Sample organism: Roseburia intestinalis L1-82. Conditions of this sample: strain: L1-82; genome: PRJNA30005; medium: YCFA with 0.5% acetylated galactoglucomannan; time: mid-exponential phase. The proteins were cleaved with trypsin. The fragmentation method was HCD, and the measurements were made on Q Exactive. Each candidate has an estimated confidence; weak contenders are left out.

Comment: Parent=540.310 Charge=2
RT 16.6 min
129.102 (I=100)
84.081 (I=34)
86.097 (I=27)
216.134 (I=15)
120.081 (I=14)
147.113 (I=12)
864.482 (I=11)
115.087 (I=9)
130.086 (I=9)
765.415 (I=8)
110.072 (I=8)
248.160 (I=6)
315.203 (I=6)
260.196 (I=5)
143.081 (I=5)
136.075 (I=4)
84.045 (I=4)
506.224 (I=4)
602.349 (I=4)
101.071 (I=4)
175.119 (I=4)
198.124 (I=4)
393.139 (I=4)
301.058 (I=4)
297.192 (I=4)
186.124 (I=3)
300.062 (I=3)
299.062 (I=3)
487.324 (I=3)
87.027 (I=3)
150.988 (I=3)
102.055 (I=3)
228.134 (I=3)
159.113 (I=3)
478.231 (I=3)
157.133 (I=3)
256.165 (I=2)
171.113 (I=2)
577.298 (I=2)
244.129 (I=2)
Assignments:
147.113	y_1 +K
260.196	y_2 +I
487.324	y_4 +NI
602.349	y_5 +D
765.415	y_6 +Y
864.482	y_7 +V
216.134	b_2 +SK
315.203	b_3 +V
129.102	y_1-H2O
130.086	y_1-NH3
198.124	b_2-H2O
297.192	b_3-H2O
393.139	internal YDN
506.224	internal YDNI
84.081	Imm-K-NH3
86.097	Imm-L/I
136.075	Imm-Y
Best candidate: SKVYDNIIK
Probability correct: 99%
Modifications: none
Molecular formula: C49H82N12O15
Monoisotopic mass: 1078.6023 Da
Protein: Phosphoserine aminotransferase (serC, C7GAG2)